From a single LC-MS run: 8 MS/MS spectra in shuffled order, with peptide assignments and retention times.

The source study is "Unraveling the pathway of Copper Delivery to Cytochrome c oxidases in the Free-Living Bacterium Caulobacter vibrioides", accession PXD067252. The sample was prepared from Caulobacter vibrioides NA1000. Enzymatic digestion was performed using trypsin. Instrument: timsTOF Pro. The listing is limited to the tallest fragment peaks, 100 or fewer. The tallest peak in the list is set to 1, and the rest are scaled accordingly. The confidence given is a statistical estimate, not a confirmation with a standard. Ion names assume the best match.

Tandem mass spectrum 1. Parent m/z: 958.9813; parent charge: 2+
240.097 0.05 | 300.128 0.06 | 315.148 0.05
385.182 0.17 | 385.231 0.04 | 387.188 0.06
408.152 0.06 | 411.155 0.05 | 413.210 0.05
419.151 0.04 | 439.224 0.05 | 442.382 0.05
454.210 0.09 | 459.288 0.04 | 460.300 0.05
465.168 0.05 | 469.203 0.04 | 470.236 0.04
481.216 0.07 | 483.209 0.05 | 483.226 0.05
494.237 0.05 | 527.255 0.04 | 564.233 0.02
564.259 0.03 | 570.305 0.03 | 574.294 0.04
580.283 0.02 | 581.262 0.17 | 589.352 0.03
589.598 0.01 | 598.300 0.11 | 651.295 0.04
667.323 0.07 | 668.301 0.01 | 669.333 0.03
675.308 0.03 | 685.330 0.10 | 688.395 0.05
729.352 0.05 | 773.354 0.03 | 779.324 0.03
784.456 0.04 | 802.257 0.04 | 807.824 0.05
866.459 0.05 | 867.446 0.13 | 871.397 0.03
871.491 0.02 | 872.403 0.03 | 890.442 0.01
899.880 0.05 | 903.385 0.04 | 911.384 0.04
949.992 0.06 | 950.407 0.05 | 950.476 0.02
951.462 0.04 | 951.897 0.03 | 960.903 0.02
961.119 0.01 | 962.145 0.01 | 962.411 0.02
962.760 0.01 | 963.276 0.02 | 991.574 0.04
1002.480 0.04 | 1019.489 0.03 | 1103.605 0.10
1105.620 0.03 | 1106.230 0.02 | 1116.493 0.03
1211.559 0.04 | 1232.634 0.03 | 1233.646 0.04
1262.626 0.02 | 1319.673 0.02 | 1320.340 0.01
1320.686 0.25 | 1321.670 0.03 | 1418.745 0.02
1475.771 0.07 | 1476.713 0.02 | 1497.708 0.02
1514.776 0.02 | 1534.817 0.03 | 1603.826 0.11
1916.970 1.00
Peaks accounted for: b_4 = 385.18 | y_4 = 459.29 | b_6-H2O = 481.22 | b_7-H2O = 580.28 | b_7-NH3 = 581.26 | b_7 = 598.30 | b_8-H2O = 667.32 | b_8-NH3 = 668.30 | b_8 = 685.33 | y_6 = 688.40 | y_7-NH3 = 784.46 | y_18++ = 866.46 | b_10 = 871.40 | b_10 13C = 872.40 | b_11-NH3 = 911.38 | precursor-H2O++ = 949.99 | precursor-NH3++ = 950.48 | y_11 = 1103.61 | b_13 = 1116.49 | b_14-H2O = 1211.56 | y_12 = 1232.63 | y_12 13C = 1233.65 | y_13 = 1319.67 | y_14 = 1418.75 | y_15 = 1475.77 | y_16-H2O = 1514.78 | y_17 = 1603.83 | precursor = 1916.97
Likeliest peptide: NAQAGGVSEGGSTITQQLAK [99%]
tR = 28.6 min

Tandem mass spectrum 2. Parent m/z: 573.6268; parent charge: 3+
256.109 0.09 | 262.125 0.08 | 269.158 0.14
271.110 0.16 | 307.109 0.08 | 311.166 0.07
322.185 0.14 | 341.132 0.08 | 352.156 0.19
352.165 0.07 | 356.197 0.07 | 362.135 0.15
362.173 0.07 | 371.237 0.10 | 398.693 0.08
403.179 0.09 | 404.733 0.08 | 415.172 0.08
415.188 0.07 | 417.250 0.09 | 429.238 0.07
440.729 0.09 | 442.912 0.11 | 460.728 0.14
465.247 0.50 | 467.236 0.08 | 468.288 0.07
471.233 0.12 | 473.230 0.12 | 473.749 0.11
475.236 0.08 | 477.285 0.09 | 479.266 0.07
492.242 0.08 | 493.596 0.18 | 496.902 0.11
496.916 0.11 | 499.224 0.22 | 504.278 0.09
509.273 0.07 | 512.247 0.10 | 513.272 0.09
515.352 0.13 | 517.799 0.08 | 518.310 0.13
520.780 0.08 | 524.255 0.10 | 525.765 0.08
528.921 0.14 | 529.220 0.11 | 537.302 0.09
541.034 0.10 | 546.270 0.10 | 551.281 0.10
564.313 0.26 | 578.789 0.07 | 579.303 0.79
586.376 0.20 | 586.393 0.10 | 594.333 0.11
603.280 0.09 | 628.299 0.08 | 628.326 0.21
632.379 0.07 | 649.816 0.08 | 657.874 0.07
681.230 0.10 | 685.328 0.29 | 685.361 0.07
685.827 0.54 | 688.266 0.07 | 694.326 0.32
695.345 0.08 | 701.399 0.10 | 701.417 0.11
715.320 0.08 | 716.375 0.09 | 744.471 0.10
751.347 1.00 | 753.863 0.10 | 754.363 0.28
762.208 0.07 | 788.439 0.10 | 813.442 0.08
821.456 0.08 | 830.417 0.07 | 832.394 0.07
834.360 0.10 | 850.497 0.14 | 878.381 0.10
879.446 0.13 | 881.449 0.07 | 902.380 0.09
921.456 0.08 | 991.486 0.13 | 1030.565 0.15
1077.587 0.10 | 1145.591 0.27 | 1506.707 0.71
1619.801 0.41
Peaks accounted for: y_2 = 322.19 | b_6++ = 356.20 | int. DVF = 362.17 | b_4 = 465.25 | b_9-H2O++ = 504.28 | b_9++ = 513.27 | b_5 = 564.31 | y_4 = 579.30 | y_11++ = 685.33 | y_5 = 694.33 | y_6 = 751.35 | y_12++ = 753.86 | y_7 = 879.45 | y_12 = 1506.71 | y_13 = 1619.80
Likeliest peptide: VLHDVFEKGDAWFR [99%]
tR = 36.6 min

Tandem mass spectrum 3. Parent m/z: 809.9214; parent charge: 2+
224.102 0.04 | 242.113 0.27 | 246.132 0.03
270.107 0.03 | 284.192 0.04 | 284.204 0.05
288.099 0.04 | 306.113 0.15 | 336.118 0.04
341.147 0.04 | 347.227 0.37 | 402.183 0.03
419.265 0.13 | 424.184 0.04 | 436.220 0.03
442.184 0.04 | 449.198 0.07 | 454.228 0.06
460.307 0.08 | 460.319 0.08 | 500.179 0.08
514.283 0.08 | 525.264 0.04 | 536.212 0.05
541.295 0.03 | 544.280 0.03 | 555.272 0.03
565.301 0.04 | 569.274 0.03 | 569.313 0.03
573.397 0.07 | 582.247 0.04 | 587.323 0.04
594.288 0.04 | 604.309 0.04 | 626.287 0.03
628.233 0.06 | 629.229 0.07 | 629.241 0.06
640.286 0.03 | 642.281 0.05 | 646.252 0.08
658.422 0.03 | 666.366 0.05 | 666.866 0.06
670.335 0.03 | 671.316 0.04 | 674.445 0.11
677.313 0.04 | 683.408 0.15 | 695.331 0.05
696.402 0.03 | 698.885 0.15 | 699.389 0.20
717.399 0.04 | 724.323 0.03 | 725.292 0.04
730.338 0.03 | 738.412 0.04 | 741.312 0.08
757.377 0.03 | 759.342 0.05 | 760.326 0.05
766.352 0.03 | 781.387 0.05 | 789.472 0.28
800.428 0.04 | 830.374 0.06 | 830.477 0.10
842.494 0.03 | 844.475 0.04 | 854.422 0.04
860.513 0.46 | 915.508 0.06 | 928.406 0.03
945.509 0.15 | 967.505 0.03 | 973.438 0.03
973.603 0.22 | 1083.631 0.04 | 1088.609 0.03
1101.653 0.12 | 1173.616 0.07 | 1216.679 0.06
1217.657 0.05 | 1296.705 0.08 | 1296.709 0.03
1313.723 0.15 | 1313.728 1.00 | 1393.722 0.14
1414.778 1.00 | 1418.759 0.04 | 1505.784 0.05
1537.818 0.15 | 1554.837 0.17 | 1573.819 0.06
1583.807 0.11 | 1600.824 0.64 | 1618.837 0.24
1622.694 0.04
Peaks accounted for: b_3-CH4SO = 242.11 | b_3-H2O = 288.10 | b_3 = 306.11 | int. PDQ = 341.15 | y_3 = 347.23 | int. PDQL = 454.23 | y_4 = 460.31 | b_5-H2O = 500.18 | int. PDQLA = 525.26 | y_5 = 573.40 | b_6-H2O = 628.23 | b_6-NH3 = 629.23 | b_6 = 646.25 | y_6 = 674.45 | b_7-CH4SO = 695.33 | y_13-H2O++ = 698.89 | y_13-NH3++ = 699.39 | b_7-H2O = 741.31 | b_7 = 759.34 | y_7 = 789.47 | b_8 = 830.37 | y_8-H2O = 842.49 | y_8 = 860.51 | y_9 = 973.60 | y_10-H2O = 1083.63 | y_10 = 1101.65 | y_11 = 1216.68 | y_12-NH3 = 1296.71 | y_12 = 1313.73 | y_13 = 1414.78 | precursor = 1618.84
Likeliest peptide: GM(ox)TPDQLADTLISLK [99%]
tR = 42.0 min

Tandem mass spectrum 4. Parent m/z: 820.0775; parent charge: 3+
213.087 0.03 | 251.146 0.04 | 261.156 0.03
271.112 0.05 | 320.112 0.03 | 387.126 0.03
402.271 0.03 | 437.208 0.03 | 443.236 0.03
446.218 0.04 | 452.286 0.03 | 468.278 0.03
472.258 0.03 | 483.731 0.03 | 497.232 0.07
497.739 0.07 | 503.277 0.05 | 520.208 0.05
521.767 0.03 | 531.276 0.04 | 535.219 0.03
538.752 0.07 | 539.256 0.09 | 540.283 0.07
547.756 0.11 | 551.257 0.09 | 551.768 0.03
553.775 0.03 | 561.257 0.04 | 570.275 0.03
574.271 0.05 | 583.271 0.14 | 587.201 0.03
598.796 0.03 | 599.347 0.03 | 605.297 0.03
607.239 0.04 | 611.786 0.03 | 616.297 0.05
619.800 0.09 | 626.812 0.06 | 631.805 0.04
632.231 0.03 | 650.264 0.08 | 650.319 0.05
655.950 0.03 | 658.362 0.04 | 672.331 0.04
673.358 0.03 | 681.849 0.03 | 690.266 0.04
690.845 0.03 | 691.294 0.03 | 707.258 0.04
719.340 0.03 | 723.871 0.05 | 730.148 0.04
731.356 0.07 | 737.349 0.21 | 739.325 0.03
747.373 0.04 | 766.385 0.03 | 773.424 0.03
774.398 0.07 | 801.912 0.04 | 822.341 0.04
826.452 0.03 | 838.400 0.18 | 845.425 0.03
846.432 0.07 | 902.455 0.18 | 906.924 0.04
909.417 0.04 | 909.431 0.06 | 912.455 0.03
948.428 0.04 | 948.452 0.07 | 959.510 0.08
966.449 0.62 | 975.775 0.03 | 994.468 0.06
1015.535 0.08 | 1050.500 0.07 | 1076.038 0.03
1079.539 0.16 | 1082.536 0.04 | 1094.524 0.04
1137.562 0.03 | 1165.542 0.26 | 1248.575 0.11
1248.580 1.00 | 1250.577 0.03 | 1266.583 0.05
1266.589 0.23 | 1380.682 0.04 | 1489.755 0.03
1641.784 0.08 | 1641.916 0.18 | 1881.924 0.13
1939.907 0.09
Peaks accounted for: y_8-H2O++ = 446.22 | y_9++ = 483.73 | b_8++ = 497.23 | y_4 = 503.28 | y_10-H2O++ = 531.28 | b_9-H2O++ = 538.75 | y_10++ = 540.28 | b_9++ = 547.76 | b_10-H2O++ = 574.27 | b_10++ = 583.27 | b_5 = 650.26 | y_5 = 650.32 | y_6-H2O = 719.34 | y_6 = 737.35 | b_14-H2O++ = 766.39 | y_15-NH3++ = 774.40 | b_15-H2O++ = 801.91 | y_7 = 838.40 | y_9-CH4SO = 902.46 | y_8 = 909.43 | y_9-H2O = 948.45 | y_9 = 966.45 | y_10-CH4SO = 1015.54 | y_20++ = 1076.04 | y_10 = 1079.54 | b_9 = 1094.52 | b_10 = 1165.54 | b_11-H2O = 1248.58 | b_11 = 1266.59
Likeliest peptide: FC(cam)DARPFVTATIIGATSM(ox)DQLK [99%]
tR = 39.9 min

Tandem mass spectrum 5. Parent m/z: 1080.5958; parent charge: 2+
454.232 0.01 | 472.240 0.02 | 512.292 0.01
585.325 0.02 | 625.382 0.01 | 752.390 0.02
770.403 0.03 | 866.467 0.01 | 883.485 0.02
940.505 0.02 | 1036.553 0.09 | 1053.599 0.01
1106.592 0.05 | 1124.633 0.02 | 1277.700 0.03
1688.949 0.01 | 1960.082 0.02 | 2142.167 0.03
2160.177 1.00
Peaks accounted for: b_5-H2O = 454.23 | b_5 = 472.24 | y_4 = 512.29 | b_6 = 585.33 | y_5 = 625.38 | b_8-H2O = 752.39 | b_8 = 770.40 | b_9-NH3 = 866.47 | b_9 = 883.49 | b_10 = 940.51 | y_9 = 1036.55 | b_11 = 1053.60 | b_12 = 1124.63 | y_12 = 1277.70 | y_16 = 1688.95 | y_19 = 1960.08 | precursor = 2160.18
Likeliest peptide: AEASLINALGLAPGQEITHVR [99%]
tR = 41.4 min

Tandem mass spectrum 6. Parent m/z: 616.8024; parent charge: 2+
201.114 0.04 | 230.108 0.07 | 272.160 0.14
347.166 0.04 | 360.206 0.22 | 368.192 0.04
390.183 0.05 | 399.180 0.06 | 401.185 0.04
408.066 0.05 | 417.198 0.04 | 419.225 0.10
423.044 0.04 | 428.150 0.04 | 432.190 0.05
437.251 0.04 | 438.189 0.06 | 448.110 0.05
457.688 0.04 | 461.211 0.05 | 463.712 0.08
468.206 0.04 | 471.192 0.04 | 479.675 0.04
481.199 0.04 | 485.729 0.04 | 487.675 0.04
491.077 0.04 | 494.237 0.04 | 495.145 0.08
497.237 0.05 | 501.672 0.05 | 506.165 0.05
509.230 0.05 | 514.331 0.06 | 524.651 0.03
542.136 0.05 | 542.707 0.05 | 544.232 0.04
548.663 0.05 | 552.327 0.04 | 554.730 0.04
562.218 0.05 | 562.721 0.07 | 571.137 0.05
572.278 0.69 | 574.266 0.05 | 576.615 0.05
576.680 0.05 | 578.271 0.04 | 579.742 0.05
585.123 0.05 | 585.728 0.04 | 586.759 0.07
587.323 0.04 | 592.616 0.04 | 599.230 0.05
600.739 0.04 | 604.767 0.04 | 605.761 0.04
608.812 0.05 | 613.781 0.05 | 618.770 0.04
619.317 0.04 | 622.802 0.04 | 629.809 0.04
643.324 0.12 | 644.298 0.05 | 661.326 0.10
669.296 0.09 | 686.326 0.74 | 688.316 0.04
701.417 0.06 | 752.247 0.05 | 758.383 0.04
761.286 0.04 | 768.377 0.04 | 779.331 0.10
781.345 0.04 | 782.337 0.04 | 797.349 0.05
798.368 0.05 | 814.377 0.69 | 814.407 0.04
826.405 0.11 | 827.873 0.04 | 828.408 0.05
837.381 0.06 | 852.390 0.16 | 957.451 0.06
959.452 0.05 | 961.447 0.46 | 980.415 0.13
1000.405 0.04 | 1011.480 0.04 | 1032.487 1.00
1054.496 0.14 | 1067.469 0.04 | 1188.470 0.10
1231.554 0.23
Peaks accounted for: b_3 = 272.16 | y_3 = 360.21 | y_7-NH3++ = 399.18 | b_4 = 419.23 | int. AFQN = 461.21 | y_5 = 572.28 | b_6-H2O = 643.32 | b_6-NH3 = 644.30 | b_6 = 661.33 | y_6-NH3 = 669.30 | y_6 = 686.33 | b_7 = 758.38 | y_7-NH3 = 797.35 | y_7 = 814.38 | y_8 = 961.45 | y_9 = 1032.49
Likeliest peptide: TVAFQNPDGQR [99%]
tR = 22.3 min

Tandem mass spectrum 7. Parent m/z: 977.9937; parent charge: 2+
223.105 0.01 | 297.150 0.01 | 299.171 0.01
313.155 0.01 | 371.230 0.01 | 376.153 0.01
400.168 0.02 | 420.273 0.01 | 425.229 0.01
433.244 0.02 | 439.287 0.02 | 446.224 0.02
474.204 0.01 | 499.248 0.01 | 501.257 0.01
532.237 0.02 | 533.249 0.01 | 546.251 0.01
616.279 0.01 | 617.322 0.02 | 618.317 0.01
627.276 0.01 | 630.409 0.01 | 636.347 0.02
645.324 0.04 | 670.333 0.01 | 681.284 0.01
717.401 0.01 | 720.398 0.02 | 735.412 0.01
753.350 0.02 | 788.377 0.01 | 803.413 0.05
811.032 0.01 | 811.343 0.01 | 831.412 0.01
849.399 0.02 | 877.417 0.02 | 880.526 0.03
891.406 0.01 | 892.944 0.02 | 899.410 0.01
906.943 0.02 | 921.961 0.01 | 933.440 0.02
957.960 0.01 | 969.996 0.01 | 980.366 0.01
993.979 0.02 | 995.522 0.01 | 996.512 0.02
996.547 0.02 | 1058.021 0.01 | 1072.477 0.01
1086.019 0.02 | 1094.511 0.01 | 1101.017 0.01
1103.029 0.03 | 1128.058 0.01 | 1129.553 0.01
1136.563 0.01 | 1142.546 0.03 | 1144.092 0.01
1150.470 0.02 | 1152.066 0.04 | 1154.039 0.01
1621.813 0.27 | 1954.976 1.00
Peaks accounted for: y_3-H2O = 371.23 | b_5 = 546.25 | y_5 = 630.41 | b_6 = 645.32 | a_7 = 803.41 | b_7 = 831.41 | y_7 = 880.53 | y_14++ = 892.94 | y_8 = 995.52 | y_13 = 1621.81 | precursor = 1954.98
Likeliest peptide: IGYPDVWEDYSKLEIK [99%]
tR = 40.9 min

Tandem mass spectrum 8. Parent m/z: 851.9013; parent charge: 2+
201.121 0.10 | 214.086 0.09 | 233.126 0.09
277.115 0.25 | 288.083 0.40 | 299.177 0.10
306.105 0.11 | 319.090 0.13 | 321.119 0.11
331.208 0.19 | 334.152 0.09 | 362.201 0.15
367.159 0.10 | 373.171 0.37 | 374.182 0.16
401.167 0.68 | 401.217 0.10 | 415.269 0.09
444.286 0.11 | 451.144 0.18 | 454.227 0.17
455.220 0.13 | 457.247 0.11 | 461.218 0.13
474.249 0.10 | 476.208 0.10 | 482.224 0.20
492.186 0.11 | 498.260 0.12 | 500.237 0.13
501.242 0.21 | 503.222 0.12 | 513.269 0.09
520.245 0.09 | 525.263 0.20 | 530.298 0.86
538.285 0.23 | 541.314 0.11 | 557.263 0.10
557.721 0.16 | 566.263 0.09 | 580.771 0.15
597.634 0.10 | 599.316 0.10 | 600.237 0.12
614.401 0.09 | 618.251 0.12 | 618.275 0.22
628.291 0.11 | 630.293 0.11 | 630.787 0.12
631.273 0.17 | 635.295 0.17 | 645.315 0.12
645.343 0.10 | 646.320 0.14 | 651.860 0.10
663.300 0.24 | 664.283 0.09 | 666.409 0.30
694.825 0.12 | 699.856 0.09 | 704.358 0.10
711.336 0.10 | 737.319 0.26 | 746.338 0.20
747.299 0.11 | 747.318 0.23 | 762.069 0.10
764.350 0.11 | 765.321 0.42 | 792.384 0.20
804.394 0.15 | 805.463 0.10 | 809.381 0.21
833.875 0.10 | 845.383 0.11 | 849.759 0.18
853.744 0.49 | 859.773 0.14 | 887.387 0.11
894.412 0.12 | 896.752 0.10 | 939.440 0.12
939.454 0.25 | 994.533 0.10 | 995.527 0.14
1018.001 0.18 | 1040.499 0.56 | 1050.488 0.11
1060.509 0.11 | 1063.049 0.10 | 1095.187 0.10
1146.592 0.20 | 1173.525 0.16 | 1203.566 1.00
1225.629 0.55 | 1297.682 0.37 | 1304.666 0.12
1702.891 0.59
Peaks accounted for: b_3 = 288.08 | y_3 = 362.20 | a_4 = 373.17 | b_4 = 401.17 | y_8-H2O++ = 461.22 | b_5-H2O = 482.22 | b_5 = 500.24 | y_5-NH3 = 513.27 | y_5 = 530.30 | y_6-NH3 = 628.29 | y_6 = 645.32 | b_6 = 663.30 | y_12-NH3++ = 699.86 | b_7-H2O = 746.34 | b_7 = 764.35 | y_7 = 792.38 | y_8 = 939.45 | y_9 = 1040.50 | b_10 = 1173.53 | y_10 = 1203.57
Likeliest peptide: GDDLVYTFFDPASQK [99%]
Probably co-isolated: FESGTGWPSFYAPFAEDHVVGVR [z=3] - y_3 = 331.21 | y_6 = 666.41 | b_7 = 765.32 | y_11 = 1225.63
tR = 43.7 min